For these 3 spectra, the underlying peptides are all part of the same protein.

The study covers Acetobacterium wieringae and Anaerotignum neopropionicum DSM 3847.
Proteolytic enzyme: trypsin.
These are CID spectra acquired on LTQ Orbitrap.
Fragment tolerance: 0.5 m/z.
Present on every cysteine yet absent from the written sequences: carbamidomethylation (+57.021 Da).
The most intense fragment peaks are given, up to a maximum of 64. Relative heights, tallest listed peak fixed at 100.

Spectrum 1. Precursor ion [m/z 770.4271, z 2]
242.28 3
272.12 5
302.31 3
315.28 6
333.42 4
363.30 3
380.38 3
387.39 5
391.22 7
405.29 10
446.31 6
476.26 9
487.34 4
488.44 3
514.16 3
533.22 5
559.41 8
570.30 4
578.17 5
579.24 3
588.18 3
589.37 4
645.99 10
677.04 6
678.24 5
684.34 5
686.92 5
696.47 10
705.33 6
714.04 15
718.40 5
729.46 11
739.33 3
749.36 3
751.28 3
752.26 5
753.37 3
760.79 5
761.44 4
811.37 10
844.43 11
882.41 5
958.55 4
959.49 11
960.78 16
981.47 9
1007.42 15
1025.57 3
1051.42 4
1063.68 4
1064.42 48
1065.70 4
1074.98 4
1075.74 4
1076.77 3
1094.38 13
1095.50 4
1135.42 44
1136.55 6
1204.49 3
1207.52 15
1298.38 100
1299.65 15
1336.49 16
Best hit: LKYAGYDAVIIEGK (confidence 0.99)
Annotation: b2+ = 242.28 | b3-H2O+ = 387.39 | b3+ = 405.29 | y4+ = 446.31 | b4+ = 476.26 | b5+ = 533.22 | b6+ = 696.47 | y13++ = 714.04 | y7+ = 729.46 | precursor-H2O++ = 761.44 | b7+ = 811.37 | y8+ = 844.43 | b8+ = 882.41 | b9+ = 981.47 | y9+ = 1007.42 | y10+ = 1064.42 | b10+ = 1094.38 | b10+ 13C = 1095.50 | y11+ = 1135.42 | y11+ 13C = 1136.55 | b11+ = 1207.52 | y12+ = 1298.38 | b12+ = 1336.49

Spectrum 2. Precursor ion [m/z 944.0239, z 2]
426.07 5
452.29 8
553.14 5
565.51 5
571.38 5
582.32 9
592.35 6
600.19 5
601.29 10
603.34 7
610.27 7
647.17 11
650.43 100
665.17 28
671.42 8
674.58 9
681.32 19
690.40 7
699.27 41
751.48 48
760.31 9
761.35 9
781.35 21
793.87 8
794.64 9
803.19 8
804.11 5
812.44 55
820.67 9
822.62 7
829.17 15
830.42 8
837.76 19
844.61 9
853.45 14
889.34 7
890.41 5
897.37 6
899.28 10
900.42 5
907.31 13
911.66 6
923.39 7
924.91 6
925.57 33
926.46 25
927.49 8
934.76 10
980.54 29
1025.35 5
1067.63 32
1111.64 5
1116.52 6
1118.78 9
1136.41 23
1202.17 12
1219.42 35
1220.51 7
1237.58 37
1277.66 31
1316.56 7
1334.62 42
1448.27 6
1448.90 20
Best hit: IVIINGPLSGTATPTGGRY (confidence 0.99)
Annotation: y4+ = 452.29 | a6+ = 582.32 | b6-H2O+ = 592.35 | b6+ = 610.27 | y6+ = 650.43 | b7-NH3+ = 690.40 | y7+ = 751.48 | y16++ = 781.35 | b8+ = 820.67 | y8+ = 822.62 | y17-H2O++ = 829.17 | b18++ = 853.45 | y9+ = 923.39 | y10+ = 980.54 | y11+ = 1067.63 | b12-H2O+ = 1118.78 | b13+ = 1237.58 | y13+ = 1277.66 | y14+ = 1334.62 | y15+ = 1448.90

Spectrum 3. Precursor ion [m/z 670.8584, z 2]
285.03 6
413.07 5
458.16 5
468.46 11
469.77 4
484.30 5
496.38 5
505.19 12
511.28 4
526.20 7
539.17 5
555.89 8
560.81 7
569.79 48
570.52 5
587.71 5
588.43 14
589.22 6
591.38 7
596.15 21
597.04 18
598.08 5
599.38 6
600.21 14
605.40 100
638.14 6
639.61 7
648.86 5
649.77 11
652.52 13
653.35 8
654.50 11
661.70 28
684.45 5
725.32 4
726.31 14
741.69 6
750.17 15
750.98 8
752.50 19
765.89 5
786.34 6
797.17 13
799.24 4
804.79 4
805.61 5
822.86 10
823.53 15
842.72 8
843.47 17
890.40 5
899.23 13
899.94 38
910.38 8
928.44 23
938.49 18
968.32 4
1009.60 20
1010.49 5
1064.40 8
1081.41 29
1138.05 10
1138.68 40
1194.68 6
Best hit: GNLKPEIADAEAL (confidence 0.99)
Annotation: b11++ = 569.79 | b12++ = 605.40 | y7-H2O+ = 684.45 | b7+ = 752.50 | b8-H2O+ = 805.61 | b8+ = 823.53 | y9+ = 928.44 | b9+ = 938.49 | b10+ = 1009.60 | b10+ 13C = 1010.49 | b11+ = 1138.68

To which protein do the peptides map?
Aldehyde ferredoxin oxidoreductase family protein (FXB42_01365, A0A5D0WVH4, Acetobacterium wieringae).

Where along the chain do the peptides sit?
IVIINGPLSGTATPTGGRY (59-77), LKYAGYDAVIIEGK (102-115), GNLKPEIADAEAL (203-215).

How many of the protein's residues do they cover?
covered=46; length=599 residues; coverage=8%